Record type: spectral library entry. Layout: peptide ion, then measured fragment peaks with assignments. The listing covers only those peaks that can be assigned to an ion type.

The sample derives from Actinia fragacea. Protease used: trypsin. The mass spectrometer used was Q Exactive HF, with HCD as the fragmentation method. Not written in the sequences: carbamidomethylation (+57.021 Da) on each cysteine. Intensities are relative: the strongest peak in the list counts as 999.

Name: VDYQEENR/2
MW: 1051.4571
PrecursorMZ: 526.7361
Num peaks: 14
101.072 211 Imm-Q
102.055 123 Imm-E
136.076 999 Imm-Y
175.119 241 y1
187.108 171 a2
215.103 140 b2
289.162 87 y2
418.205 56 y3
547.247 378 y4
657.294 61 y5-H2O
658.276 130 y5-NH3
675.306 206 y5
838.370 308 y6
953.391 292 y7
P(correct): 99%